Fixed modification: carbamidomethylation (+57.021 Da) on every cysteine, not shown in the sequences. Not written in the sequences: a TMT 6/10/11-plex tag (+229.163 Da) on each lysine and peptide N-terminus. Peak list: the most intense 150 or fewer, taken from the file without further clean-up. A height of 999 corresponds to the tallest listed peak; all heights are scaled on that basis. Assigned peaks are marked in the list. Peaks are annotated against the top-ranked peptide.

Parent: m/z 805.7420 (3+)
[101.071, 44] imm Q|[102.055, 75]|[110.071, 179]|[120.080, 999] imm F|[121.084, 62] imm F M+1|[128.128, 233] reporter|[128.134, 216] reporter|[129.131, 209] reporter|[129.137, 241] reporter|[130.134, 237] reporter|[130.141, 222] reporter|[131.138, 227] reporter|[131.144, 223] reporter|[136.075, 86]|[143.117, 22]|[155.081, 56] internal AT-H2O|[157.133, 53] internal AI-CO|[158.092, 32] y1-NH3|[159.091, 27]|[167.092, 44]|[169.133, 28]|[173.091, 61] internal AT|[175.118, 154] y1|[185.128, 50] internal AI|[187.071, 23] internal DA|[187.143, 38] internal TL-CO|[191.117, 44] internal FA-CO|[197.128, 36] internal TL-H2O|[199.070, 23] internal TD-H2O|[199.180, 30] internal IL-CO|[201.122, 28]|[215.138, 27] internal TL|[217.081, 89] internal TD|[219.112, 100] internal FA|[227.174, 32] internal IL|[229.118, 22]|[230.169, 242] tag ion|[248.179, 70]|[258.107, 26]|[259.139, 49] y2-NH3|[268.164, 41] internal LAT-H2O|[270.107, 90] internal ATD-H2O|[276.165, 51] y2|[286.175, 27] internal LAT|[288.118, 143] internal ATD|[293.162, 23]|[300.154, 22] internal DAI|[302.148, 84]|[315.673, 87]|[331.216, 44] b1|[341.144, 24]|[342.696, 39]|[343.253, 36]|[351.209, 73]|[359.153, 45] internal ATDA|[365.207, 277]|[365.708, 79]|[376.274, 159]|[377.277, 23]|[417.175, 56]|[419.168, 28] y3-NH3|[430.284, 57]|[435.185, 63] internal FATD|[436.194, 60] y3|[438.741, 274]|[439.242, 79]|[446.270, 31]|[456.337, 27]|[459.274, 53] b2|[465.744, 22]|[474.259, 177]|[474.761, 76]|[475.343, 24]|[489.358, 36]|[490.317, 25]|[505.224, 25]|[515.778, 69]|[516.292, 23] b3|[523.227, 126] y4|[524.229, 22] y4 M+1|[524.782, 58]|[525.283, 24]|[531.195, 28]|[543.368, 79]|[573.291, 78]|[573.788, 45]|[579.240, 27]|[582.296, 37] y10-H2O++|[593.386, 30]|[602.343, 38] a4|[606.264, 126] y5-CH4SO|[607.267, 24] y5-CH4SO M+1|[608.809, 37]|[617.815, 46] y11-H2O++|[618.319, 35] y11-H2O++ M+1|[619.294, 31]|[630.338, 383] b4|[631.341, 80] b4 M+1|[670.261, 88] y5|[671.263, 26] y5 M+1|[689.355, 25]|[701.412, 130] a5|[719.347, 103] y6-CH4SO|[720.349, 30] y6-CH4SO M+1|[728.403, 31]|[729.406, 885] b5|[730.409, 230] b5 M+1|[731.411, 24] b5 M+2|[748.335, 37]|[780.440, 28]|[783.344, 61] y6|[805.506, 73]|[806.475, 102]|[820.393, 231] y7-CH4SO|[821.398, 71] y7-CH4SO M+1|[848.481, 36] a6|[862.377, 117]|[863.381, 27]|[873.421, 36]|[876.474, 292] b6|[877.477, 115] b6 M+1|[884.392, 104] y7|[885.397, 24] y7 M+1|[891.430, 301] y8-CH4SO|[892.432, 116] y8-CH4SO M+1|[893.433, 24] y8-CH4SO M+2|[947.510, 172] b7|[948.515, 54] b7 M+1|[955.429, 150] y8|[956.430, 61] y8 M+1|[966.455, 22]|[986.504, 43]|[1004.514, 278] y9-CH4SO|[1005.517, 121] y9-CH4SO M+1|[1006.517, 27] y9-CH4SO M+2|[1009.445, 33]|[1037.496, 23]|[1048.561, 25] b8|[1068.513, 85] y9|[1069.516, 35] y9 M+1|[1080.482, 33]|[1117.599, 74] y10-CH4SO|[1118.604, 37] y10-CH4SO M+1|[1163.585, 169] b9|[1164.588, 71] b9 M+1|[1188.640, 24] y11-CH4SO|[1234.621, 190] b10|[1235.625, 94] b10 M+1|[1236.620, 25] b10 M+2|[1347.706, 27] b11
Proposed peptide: TQGNVFATDAILATLM(ox)SCTR (confidence 99%)
Molecular formula: C99[13C]4H172N27[15N]O34S2
Calculated mass: 2414.2137 Da
Precursor error: -3.9 ppm
Intensity explained: 74%
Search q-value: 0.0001
Source protein: Eukaryotic translation initiation factor 3 subunit D (EIF3D, O15371)
Residues: 241-260
Organism: Homo sapiens
Measured neutral mass: 2414.204 Da
Residues whose order the peaks leave open: none

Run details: The sample was obtained from Homo sapiens. The study asks what the histone methyltransferase KMT9 does in lung cancer cells. A549 lung adenocarcinoma cells were transfected with control siRNA or siRNA against KMT9alpha (4 replicates each), and proteomes were compared by TMT multiplexing alongside RNA-Seq and functional assays. Experimental condition: strain: A549; material: cells; time: 3 days after transfection; medium: DMEM with 10% fetal calf serum; mixed conditions: siControl and siKMT9alpha knock-down, 4 replicates each. The proteins underwent trypsin digestion. Acquired on Q Exactive with HCD.